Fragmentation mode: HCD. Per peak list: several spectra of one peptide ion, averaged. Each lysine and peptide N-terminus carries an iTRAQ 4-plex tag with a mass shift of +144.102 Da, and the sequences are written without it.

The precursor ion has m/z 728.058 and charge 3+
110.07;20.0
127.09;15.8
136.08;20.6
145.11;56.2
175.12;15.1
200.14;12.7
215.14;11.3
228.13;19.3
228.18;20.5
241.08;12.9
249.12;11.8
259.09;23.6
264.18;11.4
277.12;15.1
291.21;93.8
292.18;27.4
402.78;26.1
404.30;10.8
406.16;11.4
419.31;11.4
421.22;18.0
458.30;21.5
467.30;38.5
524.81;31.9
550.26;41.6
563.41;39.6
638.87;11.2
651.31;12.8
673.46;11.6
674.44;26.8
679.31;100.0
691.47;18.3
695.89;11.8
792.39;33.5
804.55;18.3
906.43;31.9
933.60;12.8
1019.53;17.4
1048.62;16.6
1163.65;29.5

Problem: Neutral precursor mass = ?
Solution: Evaluating 3 × (m/z − 1.00728) gives 2181.152 Da.

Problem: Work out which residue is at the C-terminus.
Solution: Lysine, K.

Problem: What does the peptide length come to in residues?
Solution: Its length is 14 residues.

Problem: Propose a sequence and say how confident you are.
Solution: FEEEINIDDEIQKK - confident

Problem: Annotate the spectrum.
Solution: 291.21 = y1, 563.41 = y2, 691.47 = y3, 804.55 = y4, 402.78 = y4 2+, 933.60 = y5, 467.30 = y5 2+, 1048.62 = y6, 524.81 = y6 2+, 1163.65 = y7, 638.87 = y8 2+, 695.89 = y9 2+, 292.18 = b1, 421.22 = b2, 550.26 = b3, 679.31 = b4, 792.39 = b5, 906.43 = b6, 673.46 = y3-H2O, 674.44 = y3-NH3, 458.30 = y5-H2O 2+, 264.18 = a1, 651.31 = a4, 200.14 = int(IN-CO), 228.13 = int(IN), 241.08 = int(EE-H2O), 259.09 = int(EE), 145.11 = tag ion

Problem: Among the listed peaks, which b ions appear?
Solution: b1, b2, b3, b4, b5 and b6.

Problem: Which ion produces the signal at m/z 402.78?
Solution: That's y4 2+ at m/z 402.78, in other words the last 4 residues (IQKK), charge 2+.

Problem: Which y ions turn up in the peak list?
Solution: y1, y2, y3, y4, y5, y6, y7, y8 and y9.